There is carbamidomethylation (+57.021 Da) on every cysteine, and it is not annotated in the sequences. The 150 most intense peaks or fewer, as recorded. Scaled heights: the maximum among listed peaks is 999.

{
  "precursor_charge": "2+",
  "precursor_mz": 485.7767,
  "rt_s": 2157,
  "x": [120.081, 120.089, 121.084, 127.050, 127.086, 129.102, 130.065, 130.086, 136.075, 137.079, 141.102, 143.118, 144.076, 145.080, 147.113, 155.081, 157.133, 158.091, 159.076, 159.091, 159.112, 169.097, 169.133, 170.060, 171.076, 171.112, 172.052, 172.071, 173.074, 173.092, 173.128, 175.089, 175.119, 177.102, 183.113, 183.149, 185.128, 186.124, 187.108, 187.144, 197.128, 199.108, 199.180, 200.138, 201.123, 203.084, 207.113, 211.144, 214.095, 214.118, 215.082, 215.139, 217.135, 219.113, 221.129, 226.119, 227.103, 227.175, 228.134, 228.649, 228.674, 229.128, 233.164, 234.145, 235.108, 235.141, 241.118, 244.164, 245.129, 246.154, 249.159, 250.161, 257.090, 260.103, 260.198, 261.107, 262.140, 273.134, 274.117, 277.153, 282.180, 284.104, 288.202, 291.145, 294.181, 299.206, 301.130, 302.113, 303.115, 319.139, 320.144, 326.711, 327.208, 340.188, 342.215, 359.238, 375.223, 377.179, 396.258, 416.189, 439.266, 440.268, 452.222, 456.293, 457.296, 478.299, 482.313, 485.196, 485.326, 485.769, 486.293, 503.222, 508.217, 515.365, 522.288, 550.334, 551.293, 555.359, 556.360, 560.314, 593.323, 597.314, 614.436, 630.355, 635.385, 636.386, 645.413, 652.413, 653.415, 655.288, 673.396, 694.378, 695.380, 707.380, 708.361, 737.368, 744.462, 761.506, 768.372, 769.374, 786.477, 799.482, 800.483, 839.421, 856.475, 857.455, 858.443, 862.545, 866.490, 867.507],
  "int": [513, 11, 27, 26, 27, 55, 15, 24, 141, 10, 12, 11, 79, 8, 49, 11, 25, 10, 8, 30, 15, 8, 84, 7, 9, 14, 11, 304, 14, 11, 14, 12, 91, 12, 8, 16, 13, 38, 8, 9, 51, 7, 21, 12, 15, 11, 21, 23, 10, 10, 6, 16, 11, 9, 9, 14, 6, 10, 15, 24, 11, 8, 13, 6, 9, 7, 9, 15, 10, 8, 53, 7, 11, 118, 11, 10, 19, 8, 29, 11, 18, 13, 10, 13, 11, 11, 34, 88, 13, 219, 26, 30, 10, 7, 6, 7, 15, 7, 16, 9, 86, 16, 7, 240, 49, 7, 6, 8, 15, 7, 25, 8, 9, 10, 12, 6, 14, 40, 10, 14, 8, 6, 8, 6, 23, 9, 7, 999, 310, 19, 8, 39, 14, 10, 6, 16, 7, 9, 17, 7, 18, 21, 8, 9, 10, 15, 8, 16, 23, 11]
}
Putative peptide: NGFPVPLAR
Assignment confidence: 98%
PTMs: none; Monoisotopic mass: 969.5396 Da; Precursor error: -0.8 ppm; Intensity explained: 68%; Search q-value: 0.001
Peak labels: 652.413 y6, 120.081 imm F, 653.415 y6 M+1, 172.071 b2, 456.293 y4, 319.139 b3, 175.119 y1, 302.113 b3-17, 439.266 y4-17, 169.133 int. PV-28, 144.076 a2, 197.128 int. PV, 457.296 y4 M+1, 555.359 y5, 301.130 b3-18, 326.711 y6(2+), 121.084 imm F M+1, 320.144 b3 M+1, 157.133 int. LA-28, 228.649 y4(2+), 211.144 int. PL, 635.385 y6-17, 799.482 y7, 282.180 int. PLA, 440.268 y4-17 M+1, 183.149 int. PL-28, 173.074 b2 M+1, 185.128 int. LA, 303.115 b3-17 M+1, 291.145 a3, 217.135 int. FP-28, 294.181 int. PVP, 245.129 int. FP, 556.360 y5 M+1, 158.091 y1-17, 707.380 b7-18, 416.189 b4, 636.386 y6-17 M+1, 229.128 y2-17, 800.483 y7 M+1, 145.080 a2 M+1, 246.154 y2, 359.238 y3, 478.299 int. PVPLA, 342.215 y3-17

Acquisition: The protease here was trypsin. Run on Q Exactive HF, fragmented with HCD.